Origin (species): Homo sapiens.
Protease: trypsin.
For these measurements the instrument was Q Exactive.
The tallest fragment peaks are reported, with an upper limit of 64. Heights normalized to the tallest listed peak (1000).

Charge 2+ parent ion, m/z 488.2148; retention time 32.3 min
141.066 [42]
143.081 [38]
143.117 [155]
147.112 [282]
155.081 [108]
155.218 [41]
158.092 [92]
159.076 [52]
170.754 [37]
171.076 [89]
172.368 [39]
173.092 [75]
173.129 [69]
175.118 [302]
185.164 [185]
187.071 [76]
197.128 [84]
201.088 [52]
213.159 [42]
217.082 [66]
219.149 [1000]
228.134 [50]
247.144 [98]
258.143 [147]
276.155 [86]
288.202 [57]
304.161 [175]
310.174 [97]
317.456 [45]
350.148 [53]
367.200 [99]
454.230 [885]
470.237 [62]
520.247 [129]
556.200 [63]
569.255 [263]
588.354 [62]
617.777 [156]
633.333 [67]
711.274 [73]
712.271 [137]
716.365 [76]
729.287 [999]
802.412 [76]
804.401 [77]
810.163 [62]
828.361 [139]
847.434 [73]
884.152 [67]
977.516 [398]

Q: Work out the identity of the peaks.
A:
- y1, 147.112
- a2, 219.149
- b2, 247.144
- y2, 310.174
- y3, 367.200
- y4, 454.230
- y5, 569.255
- y6-H2O, 711.274
- y6-NH3, 712.271
- y6, 729.287
- y7, 828.361

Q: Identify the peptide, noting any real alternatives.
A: FVC[Carbamidomethyl]N[Deamidated]SGYK
Reliability: high, 99%

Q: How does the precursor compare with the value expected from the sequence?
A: The expected m/z is 488.2157, making the error -1.8 ppm.

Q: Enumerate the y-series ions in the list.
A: y1, y2, y3, y4, y5, y6 and y7.